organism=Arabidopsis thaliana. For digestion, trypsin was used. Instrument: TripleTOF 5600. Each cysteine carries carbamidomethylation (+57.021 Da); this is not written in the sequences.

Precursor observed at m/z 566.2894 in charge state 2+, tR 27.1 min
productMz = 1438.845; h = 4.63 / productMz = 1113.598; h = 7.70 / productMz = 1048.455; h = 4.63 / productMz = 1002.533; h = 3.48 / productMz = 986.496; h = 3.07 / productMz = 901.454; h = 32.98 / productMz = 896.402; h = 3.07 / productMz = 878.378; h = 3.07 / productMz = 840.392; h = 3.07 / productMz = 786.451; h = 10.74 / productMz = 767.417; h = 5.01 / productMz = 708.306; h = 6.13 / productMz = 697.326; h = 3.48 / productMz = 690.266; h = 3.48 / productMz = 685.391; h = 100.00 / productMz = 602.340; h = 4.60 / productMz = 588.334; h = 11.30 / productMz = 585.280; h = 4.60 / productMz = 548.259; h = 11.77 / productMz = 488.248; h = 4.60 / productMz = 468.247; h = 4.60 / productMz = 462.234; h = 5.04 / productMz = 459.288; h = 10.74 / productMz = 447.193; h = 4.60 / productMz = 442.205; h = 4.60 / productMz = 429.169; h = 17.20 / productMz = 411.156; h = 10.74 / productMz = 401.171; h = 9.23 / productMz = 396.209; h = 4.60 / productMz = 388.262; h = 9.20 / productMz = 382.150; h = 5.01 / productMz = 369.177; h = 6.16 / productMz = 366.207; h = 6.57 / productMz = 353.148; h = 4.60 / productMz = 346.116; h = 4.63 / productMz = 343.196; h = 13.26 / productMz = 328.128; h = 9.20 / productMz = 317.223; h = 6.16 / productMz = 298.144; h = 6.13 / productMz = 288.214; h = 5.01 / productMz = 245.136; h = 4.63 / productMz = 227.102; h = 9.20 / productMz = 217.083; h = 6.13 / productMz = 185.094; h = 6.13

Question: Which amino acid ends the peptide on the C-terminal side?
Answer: K, that is, lysine.

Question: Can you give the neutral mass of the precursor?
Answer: It comes to 1130.564 Da, via (m/z − 1.00728) × 2.

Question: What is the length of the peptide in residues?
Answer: 11 residues.

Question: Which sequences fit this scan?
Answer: ETDTPEAAVAK - 99%

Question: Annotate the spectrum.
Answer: 217.083 [int. TD], 227.102 [int. PE], 317.223 [y3], 343.196 [y7^2], 369.177 [int. PEAA], 388.262 [y4], 429.169 [b4-18], 459.288 [y5], 468.247 [int. PEAAV], 588.334 [y6], 685.391 [y7], 786.451 [y8], 896.402 [b9-18], 901.454 [y9]

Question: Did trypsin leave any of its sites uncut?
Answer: Zero missed sites.